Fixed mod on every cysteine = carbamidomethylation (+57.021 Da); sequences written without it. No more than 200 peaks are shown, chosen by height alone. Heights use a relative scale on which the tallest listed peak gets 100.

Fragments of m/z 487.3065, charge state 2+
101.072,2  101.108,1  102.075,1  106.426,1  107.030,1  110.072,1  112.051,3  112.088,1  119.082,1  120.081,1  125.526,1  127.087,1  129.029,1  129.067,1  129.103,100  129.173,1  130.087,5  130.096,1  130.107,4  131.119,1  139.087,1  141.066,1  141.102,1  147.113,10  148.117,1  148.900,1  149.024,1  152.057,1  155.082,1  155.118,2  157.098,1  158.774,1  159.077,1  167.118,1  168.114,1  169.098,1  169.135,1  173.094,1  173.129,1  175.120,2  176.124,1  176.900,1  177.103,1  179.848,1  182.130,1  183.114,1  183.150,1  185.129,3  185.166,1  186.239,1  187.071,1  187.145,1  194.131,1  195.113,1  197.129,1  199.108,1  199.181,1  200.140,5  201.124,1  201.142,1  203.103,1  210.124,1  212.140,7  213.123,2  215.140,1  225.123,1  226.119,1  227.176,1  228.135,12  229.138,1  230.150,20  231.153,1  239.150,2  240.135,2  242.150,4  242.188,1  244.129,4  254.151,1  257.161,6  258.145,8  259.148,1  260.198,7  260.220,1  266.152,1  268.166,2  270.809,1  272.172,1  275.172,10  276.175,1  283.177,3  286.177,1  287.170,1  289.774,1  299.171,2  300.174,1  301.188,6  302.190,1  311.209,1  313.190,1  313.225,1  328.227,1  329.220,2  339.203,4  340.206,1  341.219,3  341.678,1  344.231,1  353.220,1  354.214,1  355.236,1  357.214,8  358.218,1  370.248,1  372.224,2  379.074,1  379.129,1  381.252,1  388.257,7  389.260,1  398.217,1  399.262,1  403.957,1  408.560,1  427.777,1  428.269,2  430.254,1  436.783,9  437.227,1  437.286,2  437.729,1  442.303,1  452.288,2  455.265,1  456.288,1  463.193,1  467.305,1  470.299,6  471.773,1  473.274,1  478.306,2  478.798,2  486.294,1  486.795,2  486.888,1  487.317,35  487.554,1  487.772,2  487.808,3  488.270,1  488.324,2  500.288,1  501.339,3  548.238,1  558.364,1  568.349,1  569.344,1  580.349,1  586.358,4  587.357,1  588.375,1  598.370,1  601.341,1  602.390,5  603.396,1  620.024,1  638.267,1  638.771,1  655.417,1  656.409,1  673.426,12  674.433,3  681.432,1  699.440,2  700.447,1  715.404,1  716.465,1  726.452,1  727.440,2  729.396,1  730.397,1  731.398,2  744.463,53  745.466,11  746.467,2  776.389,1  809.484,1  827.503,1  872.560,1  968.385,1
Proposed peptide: TKAATIIQK - 99%
Mods: none
Monoisotopic mass: 972.5968 Da
Source protein: Unconventional myosin-Va (MYO5A, Q9Y4I1)
Protein positions: 815-823
Observed mass: 972.598 Da
Residues whose order the peaks leave open: none
Interpreted peaks: immonium Q = 101.072, immonium K = 101.108, immonium Q 13C = 102.075, y1-18 = 129.103, y1-17 = 130.087, y1 = 147.113, y1 13C = 148.117, int AT-18 = 155.082, int AT = 173.094, int TI-28 = 187.145, int TI-18 = 197.129, int II-28 = 199.181, int KA = 200.140, int KA 13C = 201.142, b2-18 = 212.140, b2-17 = 213.123, int TI = 215.140, int AAT-18 = 226.119, int II = 227.176, b5-18^2 = 228.135, b2 = 230.150, b2 13C = 231.153, int IQ = 242.150, int AAT = 244.129, y2-18 = 257.161, y2-17 = 258.145, y2-17 13C = 259.148, int ATI-18 = 268.166, y2 = 275.172, y2 13C = 276.175, b3-18 = 283.177, int ATI = 286.177, b3 = 301.188, b3 13C = 302.190, int TII = 328.227, b7-18^2 = 341.219, a4 = 344.231, b4-18 = 354.214, int IIQ = 355.236, int AATI = 357.214, int AATI 13C = 358.218, y3-18 = 370.248, b4 = 372.224, y3 = 388.257, y3 13C = 389.260, int ATII = 399.262, y8-18^2 = 427.777, y8-17^2 = 428.269, y8^2 = 436.783, y8^2 13C = 437.286, b5-18 = 455.265, b5 = 473.274, precursor-18^2 = 478.306, precursor-17^2 = 478.798, y4 = 501.339, a6 = 558.364, b6-18 = 568.349, b6 = 586.358, b6 13C = 587.357, y5 = 602.390, y5 13C = 603.396, y6-18 = 655.417, y6 = 673.426, y6 13C = 674.433, b7-18 = 681.432, b7 = 699.440, b7 13C = 700.447, y7-18 = 726.452, y7-17 = 727.440, y7 = 744.463, y7 13C = 745.466, y7 13C2 = 746.467, b8-18 = 809.484, b8 = 827.503, y8 = 872.560

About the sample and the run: The analysed material came from Homo sapiens. Digestion of the proteins employed trypsin. MS2 fragmentation method: HCD.